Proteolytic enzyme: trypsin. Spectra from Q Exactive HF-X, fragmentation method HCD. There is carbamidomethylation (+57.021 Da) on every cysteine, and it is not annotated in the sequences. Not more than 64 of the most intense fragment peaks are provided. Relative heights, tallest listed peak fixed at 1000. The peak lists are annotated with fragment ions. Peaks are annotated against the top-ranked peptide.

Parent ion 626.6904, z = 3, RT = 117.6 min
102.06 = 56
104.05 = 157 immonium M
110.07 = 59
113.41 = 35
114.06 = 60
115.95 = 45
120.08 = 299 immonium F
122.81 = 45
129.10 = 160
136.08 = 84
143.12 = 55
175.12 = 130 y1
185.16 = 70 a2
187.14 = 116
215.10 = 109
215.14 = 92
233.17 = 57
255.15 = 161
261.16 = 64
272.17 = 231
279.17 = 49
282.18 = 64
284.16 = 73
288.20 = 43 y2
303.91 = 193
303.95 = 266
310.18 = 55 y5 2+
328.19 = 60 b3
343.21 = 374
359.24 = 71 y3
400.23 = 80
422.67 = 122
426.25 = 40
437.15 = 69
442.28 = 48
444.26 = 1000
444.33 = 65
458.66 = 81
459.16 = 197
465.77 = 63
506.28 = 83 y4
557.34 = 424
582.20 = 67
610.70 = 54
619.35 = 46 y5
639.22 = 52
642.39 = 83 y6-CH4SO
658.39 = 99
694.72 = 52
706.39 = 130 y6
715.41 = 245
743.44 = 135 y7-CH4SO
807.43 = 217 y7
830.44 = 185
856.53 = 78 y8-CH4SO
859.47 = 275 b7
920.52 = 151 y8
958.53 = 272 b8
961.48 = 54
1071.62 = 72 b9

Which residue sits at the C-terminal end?
Arginine (R)

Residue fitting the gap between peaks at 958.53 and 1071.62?
The observed gap, 113.09, agrees with the residue mass of leucine or isoleucine (L/I), 113.08.

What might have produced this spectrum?
VLDRLDFVLTSLM[+15.9949]ALR
Confidence: confident, 99%
Other contenders: n/a

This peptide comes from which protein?
Regulator of microtubule dynamics protein 3 (Rmdn3, Q3UJU9), residues 90 to 105.

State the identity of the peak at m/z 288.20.
The peak at m/z 288.20 is assigned to y2, which represents the last 2 residues (LR), charge 1+.

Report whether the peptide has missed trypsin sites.
The peptide has 1, after R4.

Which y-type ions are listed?
y1, y2, y3, y4, y5, y6, y7 and y8.